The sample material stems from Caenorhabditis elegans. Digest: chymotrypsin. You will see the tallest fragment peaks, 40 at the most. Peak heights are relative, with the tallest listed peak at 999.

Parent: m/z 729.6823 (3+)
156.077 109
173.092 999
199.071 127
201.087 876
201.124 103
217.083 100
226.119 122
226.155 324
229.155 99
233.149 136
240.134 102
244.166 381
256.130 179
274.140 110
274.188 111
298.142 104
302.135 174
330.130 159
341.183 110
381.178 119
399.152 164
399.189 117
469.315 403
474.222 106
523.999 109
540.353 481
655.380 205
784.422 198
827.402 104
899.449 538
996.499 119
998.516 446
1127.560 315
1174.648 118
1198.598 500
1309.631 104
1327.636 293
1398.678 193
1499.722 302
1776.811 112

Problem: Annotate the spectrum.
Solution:
ion	m/z
a2	173.092
int. ES-H2O	199.071
b2	201.087
int. VT	201.124
int. ES	217.083
y2-H2O	226.155
y2	244.166
int. TAT-H2O	256.130
int. TAT	274.140
a3	302.135
b3	330.130
b4-H2O	399.152
y4	469.315
y5	540.353
y6	655.380
y7	784.422
y16-H2O++	827.402
y8	899.449
y9	998.516
y10	1127.560
y11	1198.598
y12-H2O	1309.631
y12	1327.636
y13	1398.678
y14	1499.722

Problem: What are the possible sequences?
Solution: AEESVTATAEAEVDEDAPKPK
Confidence in the match: 0.99

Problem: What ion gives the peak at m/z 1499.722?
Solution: m/z 1499.722, ion y14, the last 14 residues (TAEAEVDEDAPKPK), charge 1+.

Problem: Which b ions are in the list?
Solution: b2 and b3.

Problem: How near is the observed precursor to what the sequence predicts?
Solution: +1.1 ppm, based on a calculated m/z of 729.6815.